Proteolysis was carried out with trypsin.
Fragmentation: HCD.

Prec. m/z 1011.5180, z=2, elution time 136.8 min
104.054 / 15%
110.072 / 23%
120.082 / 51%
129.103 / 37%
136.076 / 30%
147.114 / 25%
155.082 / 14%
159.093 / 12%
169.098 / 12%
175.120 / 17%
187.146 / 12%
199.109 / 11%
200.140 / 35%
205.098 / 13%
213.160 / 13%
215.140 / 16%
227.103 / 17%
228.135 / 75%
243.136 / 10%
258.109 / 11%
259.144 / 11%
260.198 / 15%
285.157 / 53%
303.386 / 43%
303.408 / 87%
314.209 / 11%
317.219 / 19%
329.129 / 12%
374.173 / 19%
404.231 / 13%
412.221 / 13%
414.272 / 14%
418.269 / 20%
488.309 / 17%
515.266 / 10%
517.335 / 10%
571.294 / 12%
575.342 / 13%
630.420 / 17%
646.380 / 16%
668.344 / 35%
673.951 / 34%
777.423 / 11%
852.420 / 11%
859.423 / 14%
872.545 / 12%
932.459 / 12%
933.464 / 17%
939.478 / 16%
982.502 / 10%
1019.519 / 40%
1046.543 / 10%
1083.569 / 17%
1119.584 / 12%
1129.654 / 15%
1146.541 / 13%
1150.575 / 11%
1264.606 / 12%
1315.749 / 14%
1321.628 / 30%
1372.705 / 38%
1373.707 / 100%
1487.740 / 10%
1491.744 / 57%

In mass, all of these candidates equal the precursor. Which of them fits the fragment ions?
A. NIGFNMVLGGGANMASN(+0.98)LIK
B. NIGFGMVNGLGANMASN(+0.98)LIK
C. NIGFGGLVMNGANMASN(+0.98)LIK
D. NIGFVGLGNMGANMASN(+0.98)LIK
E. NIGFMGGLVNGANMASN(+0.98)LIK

D: NIGFVGLGNMGANMASN(+0.98)LIK. The counts of b and y ions that match are 9 for A, 9 for B, 10 for C, 13 for D and 9 for E.

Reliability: 95%
Fragment ions: b2+ = 228.14 | y15+ = 1491.74 | b3+ = 285.16 | immonium F = 120.08 | y10+ = 1019.52 | y1-H2O+ = 129.10 | a2+ = 200.14 | y13+ = 1321.63 | y1+ = 147.11 | y4+ = 488.31 | y6+ = 646.38 | immonium M = 104.05 | y2+ = 260.20 | y5+ = 575.34 | y12+ = 1264.61 | b6-NH3+ = 571.29 | y11+ = 1150.58 | y7+ = 777.42